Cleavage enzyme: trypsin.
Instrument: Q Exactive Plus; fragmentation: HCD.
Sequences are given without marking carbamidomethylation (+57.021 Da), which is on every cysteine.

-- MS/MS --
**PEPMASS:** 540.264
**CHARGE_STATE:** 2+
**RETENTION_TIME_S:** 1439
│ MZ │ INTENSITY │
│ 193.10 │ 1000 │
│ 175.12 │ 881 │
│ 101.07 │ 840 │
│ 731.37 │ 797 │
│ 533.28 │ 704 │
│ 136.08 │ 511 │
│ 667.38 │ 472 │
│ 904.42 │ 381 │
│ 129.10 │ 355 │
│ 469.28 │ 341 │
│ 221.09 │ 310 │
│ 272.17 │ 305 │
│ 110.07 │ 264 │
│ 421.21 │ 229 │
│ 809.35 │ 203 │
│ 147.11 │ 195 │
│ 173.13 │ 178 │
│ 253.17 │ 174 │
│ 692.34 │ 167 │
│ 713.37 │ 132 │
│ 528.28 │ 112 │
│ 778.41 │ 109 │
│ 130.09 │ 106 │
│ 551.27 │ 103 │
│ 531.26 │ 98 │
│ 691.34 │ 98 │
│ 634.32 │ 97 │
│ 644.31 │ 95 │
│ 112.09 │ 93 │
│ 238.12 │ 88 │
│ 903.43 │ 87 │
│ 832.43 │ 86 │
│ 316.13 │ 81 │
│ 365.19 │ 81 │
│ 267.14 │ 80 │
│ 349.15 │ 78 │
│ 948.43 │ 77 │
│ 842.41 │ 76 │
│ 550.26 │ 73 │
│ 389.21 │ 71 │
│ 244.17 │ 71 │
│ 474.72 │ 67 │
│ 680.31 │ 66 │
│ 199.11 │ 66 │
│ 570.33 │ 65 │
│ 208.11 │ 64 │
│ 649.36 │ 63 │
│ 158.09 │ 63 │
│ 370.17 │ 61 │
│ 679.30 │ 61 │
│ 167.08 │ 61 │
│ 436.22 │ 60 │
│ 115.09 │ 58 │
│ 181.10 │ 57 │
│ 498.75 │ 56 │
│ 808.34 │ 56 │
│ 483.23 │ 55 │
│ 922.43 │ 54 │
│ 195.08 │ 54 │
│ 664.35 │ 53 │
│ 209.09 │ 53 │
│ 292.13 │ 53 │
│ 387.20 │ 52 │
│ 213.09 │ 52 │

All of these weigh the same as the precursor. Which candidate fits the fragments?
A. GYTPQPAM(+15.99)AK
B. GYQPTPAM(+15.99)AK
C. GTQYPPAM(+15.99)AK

Answer: B

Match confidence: 99%
Peak labels:
| m/z | ion |
|---|---|
| 101.07 | imm Q |
| 129.10 | y1-H2O |
| 130.09 | y1-NH3 |
| 136.08 | imm Y |
| 147.11 | y1 |
| 193.10 | a2 |
| 221.09 | b2 |
| 267.14 | y5^2 |
| 316.13 | int PAM(+15.99) |
| 349.15 | b3 |
| 365.19 | y3 |
| 421.21 | y8-H2O^2 |
| 436.22 | y4 |
| 469.28 | y5-CH4SO |
| 531.26 | precursor-H2O^2 |
| 533.28 | y5 |
| 570.33 | y6-CH4SO |
| 634.32 | y6 |
| 644.31 | b6 |
| 667.38 | y7-CH4SO |
| 713.37 | y7-H2O |
| 731.37 | y7 |
| 842.41 | y8-NH3 |